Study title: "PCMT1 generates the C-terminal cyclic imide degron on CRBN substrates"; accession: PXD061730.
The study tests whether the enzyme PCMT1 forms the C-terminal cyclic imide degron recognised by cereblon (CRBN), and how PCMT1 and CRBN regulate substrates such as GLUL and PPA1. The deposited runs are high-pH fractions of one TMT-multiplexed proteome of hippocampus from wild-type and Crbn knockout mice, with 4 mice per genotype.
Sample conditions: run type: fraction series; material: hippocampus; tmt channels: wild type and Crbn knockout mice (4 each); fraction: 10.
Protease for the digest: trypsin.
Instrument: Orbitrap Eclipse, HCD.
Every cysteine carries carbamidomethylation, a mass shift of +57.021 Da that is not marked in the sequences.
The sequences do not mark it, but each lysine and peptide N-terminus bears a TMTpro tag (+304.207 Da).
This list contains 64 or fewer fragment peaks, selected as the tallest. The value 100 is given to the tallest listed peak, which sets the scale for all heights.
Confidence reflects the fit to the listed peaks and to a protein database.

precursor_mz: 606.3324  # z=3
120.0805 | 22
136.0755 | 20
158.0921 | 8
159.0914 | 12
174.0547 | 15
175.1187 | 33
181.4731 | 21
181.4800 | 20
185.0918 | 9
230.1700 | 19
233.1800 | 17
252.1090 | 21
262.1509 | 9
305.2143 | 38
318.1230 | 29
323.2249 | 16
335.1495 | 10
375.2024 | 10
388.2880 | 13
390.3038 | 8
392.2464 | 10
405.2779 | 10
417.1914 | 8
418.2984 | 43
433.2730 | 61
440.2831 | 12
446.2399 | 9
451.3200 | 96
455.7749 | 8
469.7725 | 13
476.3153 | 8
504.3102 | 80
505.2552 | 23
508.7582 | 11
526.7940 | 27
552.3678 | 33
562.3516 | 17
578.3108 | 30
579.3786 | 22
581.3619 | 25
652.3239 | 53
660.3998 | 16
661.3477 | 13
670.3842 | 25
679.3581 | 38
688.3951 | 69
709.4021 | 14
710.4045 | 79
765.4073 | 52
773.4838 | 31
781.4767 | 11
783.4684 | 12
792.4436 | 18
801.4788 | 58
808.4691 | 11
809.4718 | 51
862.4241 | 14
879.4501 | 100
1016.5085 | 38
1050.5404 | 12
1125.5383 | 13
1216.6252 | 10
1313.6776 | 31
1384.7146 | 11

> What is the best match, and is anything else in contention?
QAPSLHNLFAVCR
ID confidence: 99%

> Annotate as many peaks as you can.
175.1187 is y_1, 335.1495 is y_2, 505.2552 is y_4, 652.3239 is y_5, 765.4073 is y_6, 879.4501 is y_7, 1016.5085 is y_8, 508.7582 is y_8++, 1216.6252 is y_10, 1313.6776 is y_11, 1384.7146 is y_12, 433.2730 is b_1, 504.3102 is b_2, 688.3951 is b_4, 801.4788 is b_5, 469.7725 is b_6++, 526.7940 is b_7++, 158.0921 is y_1-NH3, 318.1230 is y_2-NH3, 417.1914 is y_3-NH3, 862.4241 is y_7-NH3, 670.3842 is b_4-H2O, 783.4684 is b_5-H2O, 405.2779 is a_1, 476.3153 is a_2, 660.3998 is a_4, 773.4838 is a_5, 185.0918 is internal PS, 252.1090 is internal HN, 375.2024 is internal NLF, 446.2399 is internal NLFA, 120.0805 is imm F, 305.2143 is tag ion

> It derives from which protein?
Auxilin (DNAJC6, O75061, Homo sapiens), residues 134 to 146; it is shared, with other genes numbering 1.

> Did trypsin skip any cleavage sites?
There are none.

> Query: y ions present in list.
y1, y2, y4, y5, y6, y7, y8, y10, y11 and y12.

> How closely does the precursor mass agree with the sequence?
Using the theoretical m/z of 606.3319, one obtains an error of +0.8 ppm.